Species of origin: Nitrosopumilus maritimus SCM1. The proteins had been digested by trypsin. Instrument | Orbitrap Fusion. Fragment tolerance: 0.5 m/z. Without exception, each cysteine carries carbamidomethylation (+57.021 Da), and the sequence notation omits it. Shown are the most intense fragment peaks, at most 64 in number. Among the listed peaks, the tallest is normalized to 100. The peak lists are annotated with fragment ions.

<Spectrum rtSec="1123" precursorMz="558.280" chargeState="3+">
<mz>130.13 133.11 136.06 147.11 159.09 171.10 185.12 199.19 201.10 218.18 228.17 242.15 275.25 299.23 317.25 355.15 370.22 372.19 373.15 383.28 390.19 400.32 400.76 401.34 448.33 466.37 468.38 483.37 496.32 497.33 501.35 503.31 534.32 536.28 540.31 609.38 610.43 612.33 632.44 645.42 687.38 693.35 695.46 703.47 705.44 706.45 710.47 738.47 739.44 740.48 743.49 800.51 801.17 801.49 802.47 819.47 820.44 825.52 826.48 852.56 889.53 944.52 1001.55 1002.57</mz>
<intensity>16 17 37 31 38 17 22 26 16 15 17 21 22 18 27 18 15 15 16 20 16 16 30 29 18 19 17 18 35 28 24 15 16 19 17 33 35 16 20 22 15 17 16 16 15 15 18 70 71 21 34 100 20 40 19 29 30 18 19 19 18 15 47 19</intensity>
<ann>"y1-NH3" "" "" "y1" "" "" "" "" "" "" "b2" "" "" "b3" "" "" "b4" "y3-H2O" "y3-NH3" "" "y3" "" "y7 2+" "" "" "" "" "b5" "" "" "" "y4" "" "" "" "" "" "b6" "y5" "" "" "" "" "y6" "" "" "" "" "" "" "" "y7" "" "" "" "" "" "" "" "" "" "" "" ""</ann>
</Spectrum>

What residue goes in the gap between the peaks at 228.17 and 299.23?
That is a gap of 71.06, so it matches alanine (A) (residue mass 71.04).

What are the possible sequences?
{"LNAALETCPAEIQDK": "very high, 99%"}

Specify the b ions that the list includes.
b2, b3, b4, b5 and b6.